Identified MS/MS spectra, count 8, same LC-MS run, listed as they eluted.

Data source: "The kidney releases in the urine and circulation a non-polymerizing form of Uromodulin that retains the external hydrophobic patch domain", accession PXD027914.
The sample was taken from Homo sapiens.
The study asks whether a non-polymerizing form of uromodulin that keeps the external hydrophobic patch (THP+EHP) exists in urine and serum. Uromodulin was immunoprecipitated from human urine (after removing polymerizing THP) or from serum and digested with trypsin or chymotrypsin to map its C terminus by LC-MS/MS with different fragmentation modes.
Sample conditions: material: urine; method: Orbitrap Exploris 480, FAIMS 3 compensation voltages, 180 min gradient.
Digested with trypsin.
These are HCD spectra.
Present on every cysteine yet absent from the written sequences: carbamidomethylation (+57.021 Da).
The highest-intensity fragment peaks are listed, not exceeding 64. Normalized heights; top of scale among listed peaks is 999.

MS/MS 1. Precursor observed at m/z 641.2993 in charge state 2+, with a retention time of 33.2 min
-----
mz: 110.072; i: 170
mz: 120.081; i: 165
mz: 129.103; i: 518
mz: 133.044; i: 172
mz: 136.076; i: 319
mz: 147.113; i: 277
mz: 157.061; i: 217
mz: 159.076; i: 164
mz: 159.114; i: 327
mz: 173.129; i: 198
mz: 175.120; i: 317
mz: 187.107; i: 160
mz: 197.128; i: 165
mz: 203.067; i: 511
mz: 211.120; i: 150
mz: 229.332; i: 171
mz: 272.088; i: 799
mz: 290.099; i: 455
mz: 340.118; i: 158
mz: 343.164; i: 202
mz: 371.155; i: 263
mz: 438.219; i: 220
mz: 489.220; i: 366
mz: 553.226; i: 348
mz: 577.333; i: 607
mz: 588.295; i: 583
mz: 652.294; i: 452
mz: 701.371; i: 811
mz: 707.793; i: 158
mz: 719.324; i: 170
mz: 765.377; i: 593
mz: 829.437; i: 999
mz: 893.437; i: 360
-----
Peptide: SDSVQLVCM(ox)AR (0.99)
Monoisotopic mass: 1280.5853 Da
Error: -1.0 ppm
Explained intensity: 51%
Bond coverage: 7 of 10
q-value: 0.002
Organism: Homo sapiens
Peak assignments:
-----
mz: 110.072; i: 170; id: ?
mz: 120.081; i: 165; id: ?
mz: 129.103; i: 518; id: ?
mz: 133.044; i: 172; id: imm C(cam)
mz: 136.076; i: 319; id: ?
mz: 147.113; i: 277; id: ?
mz: 157.061; i: 217; id: ?
mz: 159.076; i: 164; id: ?
mz: 159.114; i: 327; id: ?
mz: 173.129; i: 198; id: ?
mz: 175.120; i: 317; id: y1
mz: 187.107; i: 160; id: ?
mz: 197.128; i: 165; id: ?
mz: 203.067; i: 511; id: b2
mz: 211.120; i: 150; id: ?
mz: 229.332; i: 171; id: ?
mz: 272.088; i: 799; id: b3-H2O
mz: 290.099; i: 455; id: b3
mz: 340.118; i: 158; id: ?
mz: 343.164; i: 202; id: ?
mz: 371.155; i: 263; id: b4-H2O
mz: 438.219; i: 220; id: ?
mz: 489.220; i: 366; id: ?
mz: 553.226; i: 348; id: y4
mz: 577.333; i: 607; id: ?
mz: 588.295; i: 583; id: y5-CH4SO
mz: 652.294; i: 452; id: y5
mz: 701.371; i: 811; id: ?
mz: 707.793; i: 158; id: ?
mz: 719.324; i: 170; id: ?
mz: 765.377; i: 593; id: y6
mz: 829.437; i: 999; id: y7-CH4SO
mz: 893.437; i: 360; id: y7
-----

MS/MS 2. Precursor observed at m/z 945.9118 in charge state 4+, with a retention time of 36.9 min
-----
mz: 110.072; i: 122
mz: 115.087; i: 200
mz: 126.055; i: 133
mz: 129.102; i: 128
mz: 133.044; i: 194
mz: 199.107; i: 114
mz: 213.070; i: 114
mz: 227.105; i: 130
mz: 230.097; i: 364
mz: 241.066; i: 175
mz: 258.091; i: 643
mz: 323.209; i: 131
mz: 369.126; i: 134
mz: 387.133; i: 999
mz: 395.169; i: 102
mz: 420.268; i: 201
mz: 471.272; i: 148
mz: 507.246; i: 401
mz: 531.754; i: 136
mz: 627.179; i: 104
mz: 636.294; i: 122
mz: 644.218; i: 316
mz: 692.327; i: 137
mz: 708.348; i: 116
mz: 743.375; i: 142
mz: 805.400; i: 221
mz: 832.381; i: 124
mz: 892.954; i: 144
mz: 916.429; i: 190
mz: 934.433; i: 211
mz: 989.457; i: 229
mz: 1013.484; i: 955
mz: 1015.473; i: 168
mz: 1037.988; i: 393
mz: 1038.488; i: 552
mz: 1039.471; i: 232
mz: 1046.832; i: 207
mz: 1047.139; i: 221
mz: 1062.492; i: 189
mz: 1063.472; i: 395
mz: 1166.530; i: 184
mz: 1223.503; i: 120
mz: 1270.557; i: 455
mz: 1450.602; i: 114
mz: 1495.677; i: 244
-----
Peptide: CPEPCPPPKCPEPCPPPKCPQPCPPQQCQQK (0.90)
Monoisotopic mass: 3779.6268 Da
Error: -2.3 ppm
Explained intensity: 68%
Bond coverage: 12 of 30
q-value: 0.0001
Peak assignments:
-----
mz: 110.072; i: 122; id: ?
mz: 115.087; i: 200; id: ?
mz: 126.055; i: 133; id: ?
mz: 129.102; i: 128; id: y1-H2O
mz: 133.044; i: 194; id: a1
mz: 199.107; i: 114; id: int PE-CO
mz: 213.070; i: 114; id: ?
mz: 227.105; i: 130; id: int PE
mz: 230.097; i: 364; id: a2
mz: 241.066; i: 175; id: ?
mz: 258.091; i: 643; id: b2
mz: 323.209; i: 131; id: int PPK
mz: 369.126; i: 134; id: b3-H2O
mz: 387.133; i: 999; id: b3
mz: 395.169; i: 102; id: ?
mz: 420.268; i: 201; id: ?
mz: 471.272; i: 148; id: ?
mz: 507.246; i: 401; id: y8²⁺
mz: 531.754; i: 136; id: ?
mz: 627.179; i: 104; id: ?
mz: 636.294; i: 122; id: ?
mz: 644.218; i: 316; id: b5
mz: 692.327; i: 137; id: y17³⁺
mz: 708.348; i: 116; id: int PPKCPQ
mz: 743.375; i: 142; id: ?
mz: 805.400; i: 221; id: ?
mz: 832.381; i: 124; id: ?
mz: 892.954; i: 144; id: ?
mz: 916.429; i: 190; id: y7
mz: 934.433; i: 211; id: ?
mz: 989.457; i: 229; id: y16²⁺
mz: 1013.484; i: 955; id: y8
mz: 1015.473; i: 168; id: ?
mz: 1037.988; i: 393; id: y17²⁺
mz: 1038.488; i: 552; id: y17²⁺+i
mz: 1039.471; i: 232; id: ?
mz: 1046.832; i: 207; id: ?
mz: 1047.139; i: 221; id: ?
mz: 1062.492; i: 189; id: ?
mz: 1063.472; i: 395; id: b9
mz: 1166.530; i: 184; id: y19²⁺
mz: 1223.503; i: 120; id: b10
mz: 1270.557; i: 455; id: y10
mz: 1450.602; i: 114; id: ?
mz: 1495.677; i: 244; id: y12
-----

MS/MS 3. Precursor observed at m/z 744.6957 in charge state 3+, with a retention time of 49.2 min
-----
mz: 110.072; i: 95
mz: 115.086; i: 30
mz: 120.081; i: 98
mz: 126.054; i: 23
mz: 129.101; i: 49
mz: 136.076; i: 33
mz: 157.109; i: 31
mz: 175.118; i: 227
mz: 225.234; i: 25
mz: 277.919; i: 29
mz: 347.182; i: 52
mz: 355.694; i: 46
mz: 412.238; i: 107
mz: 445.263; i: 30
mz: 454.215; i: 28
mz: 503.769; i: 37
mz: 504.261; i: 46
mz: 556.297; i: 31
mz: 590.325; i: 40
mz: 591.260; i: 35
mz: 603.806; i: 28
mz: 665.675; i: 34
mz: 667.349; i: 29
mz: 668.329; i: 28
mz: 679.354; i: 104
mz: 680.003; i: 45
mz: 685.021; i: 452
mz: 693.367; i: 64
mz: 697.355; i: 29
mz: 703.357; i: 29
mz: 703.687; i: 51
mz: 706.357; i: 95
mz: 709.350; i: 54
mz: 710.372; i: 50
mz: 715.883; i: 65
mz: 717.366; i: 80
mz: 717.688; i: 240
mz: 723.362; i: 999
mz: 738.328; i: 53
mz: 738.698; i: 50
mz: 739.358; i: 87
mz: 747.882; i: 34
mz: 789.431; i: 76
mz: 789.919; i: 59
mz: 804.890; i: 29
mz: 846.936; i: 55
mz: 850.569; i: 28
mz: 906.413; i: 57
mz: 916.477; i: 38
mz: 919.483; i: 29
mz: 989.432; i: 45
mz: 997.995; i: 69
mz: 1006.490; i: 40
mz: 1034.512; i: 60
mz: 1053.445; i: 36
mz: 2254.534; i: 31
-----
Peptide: DGFRDFPAM(ox)VQELHQGGRR (0.90)
Monoisotopic mass: 2231.0654 Da
Error: -0.1 ppm
Explained intensity: 54%
Bond coverage: 9 of 18
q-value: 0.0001
Organism: Homo sapiens
Peak assignments:
-----
mz: 110.072; i: 95; id: imm H
mz: 115.086; i: 30; id: ?
mz: 120.081; i: 98; id: imm F
mz: 126.054; i: 23; id: ?
mz: 129.101; i: 49; id: ?
mz: 136.076; i: 33; id: ?
mz: 157.109; i: 31; id: y1-H2O
mz: 175.118; i: 227; id: y1
mz: 225.234; i: 25; id: ?
mz: 277.919; i: 29; id: ?
mz: 347.182; i: 52; id: y6-NH3²⁺
mz: 355.694; i: 46; id: y6²⁺
mz: 412.238; i: 107; id: y7²⁺
mz: 445.263; i: 30; id: y4
mz: 454.215; i: 28; id: ?
mz: 503.769; i: 37; id: ?
mz: 504.261; i: 46; id: ?
mz: 556.297; i: 31; id: y5-NH3
mz: 590.325; i: 40; id: y10²⁺
mz: 591.260; i: 35; id: b5
mz: 603.806; i: 28; id: ?
mz: 665.675; i: 34; id: ?
mz: 667.349; i: 29; id: ?
mz: 668.329; i: 28; id: ?
mz: 679.354; i: 104; id: ?
mz: 680.003; i: 45; id: ?
mz: 685.021; i: 452; id: ?
mz: 693.367; i: 64; id: y6-NH3
mz: 697.355; i: 29; id: ?
mz: 703.357; i: 29; id: ?
mz: 703.687; i: 51; id: ?
mz: 706.357; i: 95; id: y18³⁺
mz: 709.350; i: 54; id: ?
mz: 710.372; i: 50; id: y6
mz: 715.883; i: 65; id: y13-CH4SO²⁺
mz: 717.366; i: 80; id: ?
mz: 717.688; i: 240; id: ?
mz: 723.362; i: 999; id: parent-CH4SO³⁺
mz: 738.328; i: 53; id: b6
mz: 738.698; i: 50; id: parent-H2O³⁺
mz: 739.358; i: 87; id: y13-NH3²⁺
mz: 747.882; i: 34; id: y13²⁺
mz: 789.431; i: 76; id: ?
mz: 789.919; i: 59; id: ?
mz: 804.890; i: 29; id: ?
mz: 846.936; i: 55; id: ?
mz: 850.569; i: 28; id: ?
mz: 906.413; i: 57; id: b8
mz: 916.477; i: 38; id: ?
mz: 919.483; i: 29; id: ?
mz: 989.432; i: 45; id: ?
mz: 997.995; i: 69; id: ?
mz: 1006.490; i: 40; id: ?
mz: 1034.512; i: 60; id: ?
mz: 1053.445; i: 36; id: b9
mz: 2254.534; i: 31; id: ?
-----

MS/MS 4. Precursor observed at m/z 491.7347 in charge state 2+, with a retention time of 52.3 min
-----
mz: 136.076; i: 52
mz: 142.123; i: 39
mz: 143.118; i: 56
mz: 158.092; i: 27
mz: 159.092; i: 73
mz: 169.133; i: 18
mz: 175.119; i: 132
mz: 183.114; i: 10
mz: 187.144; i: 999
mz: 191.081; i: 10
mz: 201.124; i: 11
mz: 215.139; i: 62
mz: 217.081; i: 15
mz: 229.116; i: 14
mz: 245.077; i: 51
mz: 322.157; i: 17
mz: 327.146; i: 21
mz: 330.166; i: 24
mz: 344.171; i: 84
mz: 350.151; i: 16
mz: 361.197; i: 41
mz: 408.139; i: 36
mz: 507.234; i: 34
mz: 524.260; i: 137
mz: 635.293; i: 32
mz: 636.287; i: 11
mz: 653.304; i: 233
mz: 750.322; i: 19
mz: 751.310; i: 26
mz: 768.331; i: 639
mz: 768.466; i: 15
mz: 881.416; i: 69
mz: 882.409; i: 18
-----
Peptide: TLDEYWR (0.99)
Monoisotopic mass: 981.4556 Da
Error: -0.8 ppm
Explained intensity: 93%
Bond coverage: 6 of 6
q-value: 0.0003
Organism: Homo sapiens
Peak assignments:
-----
mz: 136.076; i: 52; id: imm Y
mz: 142.123; i: 39; id: ?
mz: 143.118; i: 56; id: ?
mz: 158.092; i: 27; id: y1-NH3
mz: 159.092; i: 73; id: imm W
mz: 169.133; i: 18; id: ?
mz: 175.119; i: 132; id: y1
mz: 183.114; i: 10; id: ?
mz: 187.144; i: 999; id: a2
mz: 191.081; i: 10; id: ?
mz: 201.124; i: 11; id: int LD-CO
mz: 215.139; i: 62; id: b2
mz: 217.081; i: 15; id: int DE-CO
mz: 229.116; i: 14; id: int LD
mz: 245.077; i: 51; id: int DE
mz: 322.157; i: 17; id: int YW-CO
mz: 327.146; i: 21; id: ?
mz: 330.166; i: 24; id: b3
mz: 344.171; i: 84; id: y2-NH3
mz: 350.151; i: 16; id: int YW
mz: 361.197; i: 41; id: y2
mz: 408.139; i: 36; id: int DEY
mz: 507.234; i: 34; id: y3-NH3
mz: 524.260; i: 137; id: y3
mz: 635.293; i: 32; id: y4-H2O
mz: 636.287; i: 11; id: ?
mz: 653.304; i: 233; id: y4
mz: 750.322; i: 19; id: y5-H2O
mz: 751.310; i: 26; id: y5-NH3
mz: 768.331; i: 639; id: y5
mz: 768.466; i: 15; id: ?
mz: 881.416; i: 69; id: y6
mz: 882.409; i: 18; id: ?
-----

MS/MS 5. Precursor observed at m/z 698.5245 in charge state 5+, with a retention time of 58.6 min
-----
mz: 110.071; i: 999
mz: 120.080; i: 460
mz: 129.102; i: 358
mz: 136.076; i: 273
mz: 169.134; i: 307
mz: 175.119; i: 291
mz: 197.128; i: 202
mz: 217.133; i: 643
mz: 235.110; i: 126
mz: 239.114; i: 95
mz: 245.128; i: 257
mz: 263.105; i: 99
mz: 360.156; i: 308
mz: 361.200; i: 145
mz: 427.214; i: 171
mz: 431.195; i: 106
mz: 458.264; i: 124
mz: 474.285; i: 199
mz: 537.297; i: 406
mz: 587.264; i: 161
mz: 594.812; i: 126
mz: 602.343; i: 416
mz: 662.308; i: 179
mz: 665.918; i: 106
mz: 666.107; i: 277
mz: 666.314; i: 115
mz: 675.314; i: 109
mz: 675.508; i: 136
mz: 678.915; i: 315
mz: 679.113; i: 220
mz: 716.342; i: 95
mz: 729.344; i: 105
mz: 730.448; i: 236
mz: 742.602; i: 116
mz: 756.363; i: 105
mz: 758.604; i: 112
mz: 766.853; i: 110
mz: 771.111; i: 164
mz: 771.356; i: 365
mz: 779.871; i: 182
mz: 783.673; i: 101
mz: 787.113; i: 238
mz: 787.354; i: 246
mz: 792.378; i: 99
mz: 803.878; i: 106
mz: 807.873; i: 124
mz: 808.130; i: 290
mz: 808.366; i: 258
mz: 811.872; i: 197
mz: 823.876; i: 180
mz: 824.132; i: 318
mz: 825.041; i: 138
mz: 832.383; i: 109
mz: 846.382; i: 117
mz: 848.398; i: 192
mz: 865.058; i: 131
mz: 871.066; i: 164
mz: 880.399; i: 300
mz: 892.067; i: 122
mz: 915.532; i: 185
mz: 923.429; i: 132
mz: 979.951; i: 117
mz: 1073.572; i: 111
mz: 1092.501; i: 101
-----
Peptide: VPFDAATLHTSTAM(ox)AAQHGM(ox)DDDGTGQKQIWR (0.90)
Monoisotopic mass: 3487.5885 Da
Error: -0.7 ppm
Explained intensity: 55%
Bond coverage: 15 of 31
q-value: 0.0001
Organism: Homo sapiens
Peak assignments:
-----
mz: 110.071; i: 999; id: imm H
mz: 120.080; i: 460; id: imm F
mz: 129.102; i: 358; id: ?
mz: 136.076; i: 273; id: ?
mz: 169.134; i: 307; id: a2
mz: 175.119; i: 291; id: y1
mz: 197.128; i: 202; id: b2
mz: 217.133; i: 643; id: int PF-CO
mz: 235.110; i: 126; id: int FD-CO
mz: 239.114; i: 95; id: int HT
mz: 245.128; i: 257; id: int PF
mz: 263.105; i: 99; id: int FD
mz: 360.156; i: 308; id: int PFD
mz: 361.200; i: 145; id: y2
mz: 427.214; i: 171; id: ?
mz: 431.195; i: 106; id: int PFDA
mz: 458.264; i: 124; id: y7²⁺
mz: 474.285; i: 199; id: y3
mz: 537.297; i: 406; id: y9²⁺
mz: 587.264; i: 161; id: y15³⁺
mz: 594.812; i: 126; id: y10²⁺
mz: 602.343; i: 416; id: y4
mz: 662.308; i: 179; id: ?
mz: 665.918; i: 106; id: ?
mz: 666.107; i: 277; id: ?
mz: 666.314; i: 115; id: ?
mz: 675.314; i: 109; id: ?
mz: 675.508; i: 136; id: ?
mz: 678.915; i: 315; id: ?
mz: 679.113; i: 220; id: ?
mz: 716.342; i: 95; id: ?
mz: 729.344; i: 105; id: ?
mz: 730.448; i: 236; id: y5
mz: 742.602; i: 116; id: ?
mz: 756.363; i: 105; id: ?
mz: 758.604; i: 112; id: ?
mz: 766.853; i: 110; id: ?
mz: 771.111; i: 164; id: ?
mz: 771.356; i: 365; id: ?
mz: 779.871; i: 182; id: y14-CH4SO²⁺
mz: 783.673; i: 101; id: y21³⁺
mz: 787.113; i: 238; id: ?
mz: 787.354; i: 246; id: ?
mz: 792.378; i: 99; id: b16-H2O²⁺
mz: 803.878; i: 106; id: ?
mz: 807.873; i: 124; id: ?
mz: 808.130; i: 290; id: ?
mz: 808.366; i: 258; id: ?
mz: 811.872; i: 197; id: y14²⁺
mz: 823.876; i: 180; id: ?
mz: 824.132; i: 318; id: ?
mz: 825.041; i: 138; id: ?
mz: 832.383; i: 109; id: ?
mz: 846.382; i: 117; id: y23³⁺
mz: 848.398; i: 192; id: y15-CH4SO²⁺
mz: 865.058; i: 131; id: ?
mz: 871.066; i: 164; id: ?
mz: 880.399; i: 300; id: y15²⁺
mz: 892.067; i: 122; id: y24³⁺
mz: 915.532; i: 185; id: y7
mz: 923.429; i: 132; id: ?
mz: 979.951; i: 117; id: y17²⁺
mz: 1073.572; i: 111; id: y9
mz: 1092.501; i: 101; id: ?
-----

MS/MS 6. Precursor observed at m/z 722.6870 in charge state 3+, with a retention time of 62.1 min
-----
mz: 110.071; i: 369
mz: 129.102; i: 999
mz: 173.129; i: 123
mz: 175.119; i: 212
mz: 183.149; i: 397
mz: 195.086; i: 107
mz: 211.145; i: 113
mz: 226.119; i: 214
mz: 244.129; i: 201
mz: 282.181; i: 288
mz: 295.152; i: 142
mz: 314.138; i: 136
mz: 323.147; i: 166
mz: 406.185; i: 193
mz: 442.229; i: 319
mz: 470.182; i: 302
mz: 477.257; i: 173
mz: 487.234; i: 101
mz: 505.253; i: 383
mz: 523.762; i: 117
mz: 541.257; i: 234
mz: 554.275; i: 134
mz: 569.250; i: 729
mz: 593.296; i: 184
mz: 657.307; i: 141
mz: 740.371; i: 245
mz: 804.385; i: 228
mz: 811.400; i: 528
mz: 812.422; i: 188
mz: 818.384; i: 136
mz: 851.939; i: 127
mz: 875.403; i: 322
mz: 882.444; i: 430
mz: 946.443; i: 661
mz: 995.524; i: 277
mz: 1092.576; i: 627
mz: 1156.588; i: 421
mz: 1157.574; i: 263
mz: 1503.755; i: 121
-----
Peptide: GAGHM(ox)VPTDKPLAAFTM(ox)FSR (0.99)
Monoisotopic mass: 2165.0398 Da
Error: -0.3 ppm
Explained intensity: 56%
Bond coverage: 10 of 19
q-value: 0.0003
Organism: Homo sapiens
Peak assignments:
-----
mz: 110.071; i: 369; id: imm H
mz: 129.102; i: 999; id: ?
mz: 173.129; i: 123; id: ?
mz: 175.119; i: 212; id: y1
mz: 183.149; i: 397; id: ?
mz: 195.086; i: 107; id: ?
mz: 211.145; i: 113; id: ?
mz: 226.119; i: 214; id: ?
mz: 244.129; i: 201; id: ?
mz: 282.181; i: 288; id: int PLA
mz: 295.152; i: 142; id: a4
mz: 314.138; i: 136; id: int PTD
mz: 323.147; i: 166; id: b4
mz: 406.185; i: 193; id: b5-CH4SO
mz: 442.229; i: 319; id: int PTDK
mz: 470.182; i: 302; id: b5
mz: 477.257; i: 173; id: ?
mz: 487.234; i: 101; id: ?
mz: 505.253; i: 383; id: b6-CH4SO
mz: 523.762; i: 117; id: ?
mz: 541.257; i: 234; id: a6
mz: 554.275; i: 134; id: b11²⁺
mz: 569.250; i: 729; id: b6
mz: 593.296; i: 184; id: ?
mz: 657.307; i: 141; id: y5
mz: 740.371; i: 245; id: y6-CH4SO
mz: 804.385; i: 228; id: y6
mz: 811.400; i: 528; id: ?
mz: 812.422; i: 188; id: ?
mz: 818.384; i: 136; id: b9-CH4SO
mz: 851.939; i: 127; id: ?
mz: 875.403; i: 322; id: y7
mz: 882.444; i: 430; id: y8-CH4SO
mz: 946.443; i: 661; id: y8
mz: 995.524; i: 277; id: ?
mz: 1092.576; i: 627; id: ?
mz: 1156.588; i: 421; id: y10
mz: 1157.574; i: 263; id: ?
mz: 1503.755; i: 121; id: ?
-----

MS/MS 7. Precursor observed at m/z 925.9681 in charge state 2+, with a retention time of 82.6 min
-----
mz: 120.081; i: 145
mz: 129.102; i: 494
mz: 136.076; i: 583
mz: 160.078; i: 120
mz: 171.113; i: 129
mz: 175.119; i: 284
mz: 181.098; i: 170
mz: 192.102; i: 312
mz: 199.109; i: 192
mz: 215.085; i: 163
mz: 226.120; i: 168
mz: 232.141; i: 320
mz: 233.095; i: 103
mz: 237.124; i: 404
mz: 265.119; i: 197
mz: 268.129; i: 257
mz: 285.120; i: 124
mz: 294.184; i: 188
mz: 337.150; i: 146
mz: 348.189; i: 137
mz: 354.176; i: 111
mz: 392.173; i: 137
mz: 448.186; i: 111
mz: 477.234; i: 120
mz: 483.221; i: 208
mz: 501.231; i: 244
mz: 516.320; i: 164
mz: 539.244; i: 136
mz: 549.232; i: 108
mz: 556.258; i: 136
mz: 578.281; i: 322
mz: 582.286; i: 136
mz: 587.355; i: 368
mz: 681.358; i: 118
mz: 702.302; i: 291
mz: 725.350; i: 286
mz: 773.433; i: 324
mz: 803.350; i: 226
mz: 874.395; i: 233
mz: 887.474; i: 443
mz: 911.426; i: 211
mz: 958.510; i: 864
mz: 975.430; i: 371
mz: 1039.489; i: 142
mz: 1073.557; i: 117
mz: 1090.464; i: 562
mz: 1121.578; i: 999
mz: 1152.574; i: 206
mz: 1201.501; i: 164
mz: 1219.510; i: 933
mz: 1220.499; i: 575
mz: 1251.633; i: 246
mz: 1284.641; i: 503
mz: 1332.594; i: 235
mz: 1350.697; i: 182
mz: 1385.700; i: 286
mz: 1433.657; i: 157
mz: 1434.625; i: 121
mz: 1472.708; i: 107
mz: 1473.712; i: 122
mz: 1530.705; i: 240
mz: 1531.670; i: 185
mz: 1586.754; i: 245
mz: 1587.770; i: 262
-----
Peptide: ENKEVVLQWFTENSK (0.99)
Monoisotopic mass: 1849.9210 Da
Error: +0.3 ppm
Explained intensity: 20%
Bond coverage: 9 of 14
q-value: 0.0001
Organism: Homo sapiens
Peak assignments:
-----
mz: 120.081; i: 145; id: imm F
mz: 129.102; i: 494; id: y1-H2O
mz: 136.076; i: 583; id: ?
mz: 160.078; i: 120; id: ?
mz: 171.113; i: 129; id: ?
mz: 175.119; i: 284; id: ?
mz: 181.098; i: 170; id: ?
mz: 192.102; i: 312; id: ?
mz: 199.109; i: 192; id: ?
mz: 215.085; i: 163; id: ?
mz: 226.120; i: 168; id: ?
mz: 232.141; i: 320; id: ?
mz: 233.095; i: 103; id: ?
mz: 237.124; i: 404; id: ?
mz: 265.119; i: 197; id: ?
mz: 268.129; i: 257; id: ?
mz: 285.120; i: 124; id: ?
mz: 294.184; i: 188; id: ?
mz: 337.150; i: 146; id: ?
mz: 348.189; i: 137; id: y3
mz: 354.176; i: 111; id: b3-H2O
mz: 392.173; i: 137; id: ?
mz: 448.186; i: 111; id: ?
mz: 477.234; i: 120; id: y4
mz: 483.221; i: 208; id: b4-H2O
mz: 501.231; i: 244; id: b4
mz: 516.320; i: 164; id: ?
mz: 539.244; i: 136; id: ?
mz: 549.232; i: 108; id: ?
mz: 556.258; i: 136; id: ?
mz: 578.281; i: 322; id: y5
mz: 582.286; i: 136; id: b5-H2O
mz: 587.355; i: 368; id: ?
mz: 681.358; i: 118; id: b6-H2O
mz: 702.302; i: 291; id: ?
mz: 725.350; i: 286; id: y6
mz: 773.433; i: 324; id: ?
mz: 803.350; i: 226; id: ?
mz: 874.395; i: 233; id: ?
mz: 887.474; i: 443; id: ?
mz: 911.426; i: 211; id: y7
mz: 958.510; i: 864; id: ?
mz: 975.430; i: 371; id: ?
mz: 1039.489; i: 142; id: y8
mz: 1073.557; i: 117; id: ?
mz: 1090.464; i: 562; id: ?
mz: 1121.578; i: 999; id: ?
mz: 1152.574; i: 206; id: y9
mz: 1201.501; i: 164; id: ?
mz: 1219.510; i: 933; id: ?
mz: 1220.499; i: 575; id: ?
mz: 1251.633; i: 246; id: y10
mz: 1284.641; i: 503; id: ?
mz: 1332.594; i: 235; id: ?
mz: 1350.697; i: 182; id: y11
mz: 1385.700; i: 286; id: ?
mz: 1433.657; i: 157; id: ?
mz: 1434.625; i: 121; id: ?
mz: 1472.708; i: 107; id: ?
mz: 1473.712; i: 122; id: ?
mz: 1530.705; i: 240; id: ?
mz: 1531.670; i: 185; id: ?
mz: 1586.754; i: 245; id: ?
mz: 1587.770; i: 262; id: ?
-----

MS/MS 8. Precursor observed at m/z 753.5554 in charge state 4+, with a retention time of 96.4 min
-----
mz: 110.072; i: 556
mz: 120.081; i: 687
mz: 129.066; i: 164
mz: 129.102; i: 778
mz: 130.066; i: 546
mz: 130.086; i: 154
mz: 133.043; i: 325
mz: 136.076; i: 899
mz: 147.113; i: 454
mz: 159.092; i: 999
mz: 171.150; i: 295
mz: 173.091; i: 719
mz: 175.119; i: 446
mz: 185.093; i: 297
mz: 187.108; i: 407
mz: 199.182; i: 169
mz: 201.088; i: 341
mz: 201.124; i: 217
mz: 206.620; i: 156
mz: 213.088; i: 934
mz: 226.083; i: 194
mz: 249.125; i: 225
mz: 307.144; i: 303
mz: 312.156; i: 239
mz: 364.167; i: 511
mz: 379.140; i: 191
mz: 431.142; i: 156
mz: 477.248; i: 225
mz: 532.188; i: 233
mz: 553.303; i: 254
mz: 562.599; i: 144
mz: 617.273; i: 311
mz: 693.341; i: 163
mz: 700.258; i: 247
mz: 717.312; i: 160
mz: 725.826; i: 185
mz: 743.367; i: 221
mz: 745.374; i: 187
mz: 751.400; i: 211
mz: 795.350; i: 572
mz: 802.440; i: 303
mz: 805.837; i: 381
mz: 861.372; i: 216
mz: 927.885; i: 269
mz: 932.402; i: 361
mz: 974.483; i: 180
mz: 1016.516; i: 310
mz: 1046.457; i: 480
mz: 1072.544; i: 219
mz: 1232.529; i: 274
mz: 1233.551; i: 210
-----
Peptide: AEDDTWEPDVNECAFWNHGCTLGCK (0.99)
Monoisotopic mass: 3010.1956 Da
Error: -1.0 ppm
Explained intensity: 60%
Bond coverage: 13 of 24
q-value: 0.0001
Organism: Homo sapiens
Peak assignments:
-----
mz: 110.072; i: 556; id: imm H
mz: 120.081; i: 687; id: imm F
mz: 129.066; i: 164; id: ?
mz: 129.102; i: 778; id: y1-H2O
mz: 130.066; i: 546; id: ?
mz: 130.086; i: 154; id: y1-NH3
mz: 133.043; i: 325; id: imm C(cam)
mz: 136.076; i: 899; id: ?
mz: 147.113; i: 454; id: y1
mz: 159.092; i: 999; id: imm W
mz: 171.150; i: 295; id: ?
mz: 173.091; i: 719; id: a2
mz: 175.119; i: 446; id: ?
mz: 185.093; i: 297; id: int PD-CO
mz: 187.108; i: 407; id: ?
mz: 199.182; i: 169; id: ?
mz: 201.088; i: 341; id: b2
mz: 201.124; i: 217; id: ?
mz: 206.620; i: 156; id: ?
mz: 213.088; i: 934; id: int PD
mz: 226.083; i: 194; id: ?
mz: 249.125; i: 225; id: ?
mz: 307.144; i: 303; id: y2
mz: 312.156; i: 239; id: int PDV
mz: 364.167; i: 511; id: y3
mz: 379.140; i: 191; id: ?
mz: 431.142; i: 156; id: b4
mz: 477.248; i: 225; id: y4
mz: 532.188; i: 233; id: b5
mz: 553.303; i: 254; id: ?
mz: 562.599; i: 144; id: ?
mz: 617.273; i: 311; id: ?
mz: 693.341; i: 163; id: ?
mz: 700.258; i: 247; id: b6-H2O
mz: 717.312; i: 160; id: y12-NH3²⁺
mz: 725.826; i: 185; id: y12²⁺
mz: 743.367; i: 221; id: ?
mz: 745.374; i: 187; id: ?
mz: 751.400; i: 211; id: ?
mz: 795.350; i: 572; id: y7
mz: 802.440; i: 303; id: ?
mz: 805.837; i: 381; id: y13²⁺
mz: 861.372; i: 216; id: ?
mz: 927.885; i: 269; id: ?
mz: 932.402; i: 361; id: y8
mz: 974.483; i: 180; id: ?
mz: 1016.516; i: 310; id: ?
mz: 1046.457; i: 480; id: y9
mz: 1072.544; i: 219; id: ?
mz: 1232.529; i: 274; id: y10
mz: 1233.551; i: 210; id: ?
-----